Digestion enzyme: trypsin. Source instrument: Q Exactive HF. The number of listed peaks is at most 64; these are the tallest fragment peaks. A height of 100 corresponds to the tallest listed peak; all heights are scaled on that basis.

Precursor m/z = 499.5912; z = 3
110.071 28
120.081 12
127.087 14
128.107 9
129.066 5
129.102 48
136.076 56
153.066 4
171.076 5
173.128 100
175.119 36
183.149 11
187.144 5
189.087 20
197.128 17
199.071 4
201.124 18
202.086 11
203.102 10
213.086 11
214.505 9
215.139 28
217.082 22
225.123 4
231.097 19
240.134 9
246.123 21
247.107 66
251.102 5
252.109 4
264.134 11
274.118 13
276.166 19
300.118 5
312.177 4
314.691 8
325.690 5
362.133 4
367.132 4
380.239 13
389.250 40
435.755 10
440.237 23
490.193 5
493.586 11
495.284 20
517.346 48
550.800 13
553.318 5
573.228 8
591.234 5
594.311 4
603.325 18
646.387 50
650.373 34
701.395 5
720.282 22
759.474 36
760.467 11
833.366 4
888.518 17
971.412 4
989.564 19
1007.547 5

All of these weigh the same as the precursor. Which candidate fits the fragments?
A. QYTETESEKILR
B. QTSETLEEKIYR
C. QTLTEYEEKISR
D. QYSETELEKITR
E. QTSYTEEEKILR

D fits best. Matches (b and y ions) = 2 for A, 1 for B, 1 for C, 11 for D and 1 for E.

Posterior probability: 99%
Peak annotations: 136.076 [Imm-Y] | 175.119 [y1] | 187.144 [internal-IT-CO] | 189.087 [internal-SE-CO] | 197.128 [internal-IT-H2O] | 199.071 [internal-SE-H2O] | 203.102 [internal-ET-CO] | 213.086 [internal-ET-H2O] | 215.139 [internal-IT] | 217.082 [internal-SE] | 231.097 [internal-ET] | 251.102 [internal-YS] | 264.134 [a2] | 274.118 [b2-H2O] | 276.166 [y2] | 314.691 [y5-H2O++] | 362.133 [b3-NH3] | 380.239 [y6++] | 389.250 [y3] | 435.755 [y7-H2O++] | 490.193 [b4-H2O] | 493.586 [precursor-H2O+++] | 495.284 [y8++] | 517.346 [y4] | 550.800 [y9-H2O++] | 591.234 [b5-H2O] | 594.311 [y10-H2O++] | 603.325 [y10++] | 646.387 [y5] | 720.282 [b6-H2O] | 759.474 [y6] | 833.366 [b7-H2O] | 888.518 [y7] | 989.564 [y8]